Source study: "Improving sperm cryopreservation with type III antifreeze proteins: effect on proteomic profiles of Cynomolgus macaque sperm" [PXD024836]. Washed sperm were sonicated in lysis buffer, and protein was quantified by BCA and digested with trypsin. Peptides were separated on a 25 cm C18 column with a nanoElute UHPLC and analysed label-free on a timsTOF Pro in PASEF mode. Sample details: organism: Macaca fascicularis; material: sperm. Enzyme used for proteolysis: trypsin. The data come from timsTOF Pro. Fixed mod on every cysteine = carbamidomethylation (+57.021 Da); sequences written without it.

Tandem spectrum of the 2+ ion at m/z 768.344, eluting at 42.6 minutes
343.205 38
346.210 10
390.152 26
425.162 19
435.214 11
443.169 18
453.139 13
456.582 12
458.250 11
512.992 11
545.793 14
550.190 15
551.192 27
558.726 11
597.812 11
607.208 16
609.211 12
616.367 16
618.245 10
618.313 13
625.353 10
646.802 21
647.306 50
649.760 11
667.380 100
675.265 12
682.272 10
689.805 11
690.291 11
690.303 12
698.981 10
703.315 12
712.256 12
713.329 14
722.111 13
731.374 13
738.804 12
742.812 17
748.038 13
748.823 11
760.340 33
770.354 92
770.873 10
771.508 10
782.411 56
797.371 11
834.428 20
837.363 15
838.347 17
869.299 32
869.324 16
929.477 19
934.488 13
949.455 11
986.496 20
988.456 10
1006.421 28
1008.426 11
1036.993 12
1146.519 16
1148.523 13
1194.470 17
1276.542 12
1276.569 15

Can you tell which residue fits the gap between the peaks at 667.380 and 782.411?
For a gap of 115.031, the match is aspartate (D), with residue mass 115.027.

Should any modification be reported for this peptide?
No, none to report.

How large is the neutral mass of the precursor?
The calculation (m/z − 1.00728) × 2 returns 1534.673 Da.

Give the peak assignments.
y3 343.21
y6 667.38
y7 782.41
y8 929.48
y9 986.50
y10 1146.52
b4 550.19
b5 607.21
b7 869.30
YEC internal 453.14

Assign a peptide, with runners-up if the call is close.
{"PYECGFDPLNPAR": 0.99}

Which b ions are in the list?
b4, b5 and b7.

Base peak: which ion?
At m/z 667.380 the ion is y6, which denotes the last 6 residues (PLNPAR), charge 1+.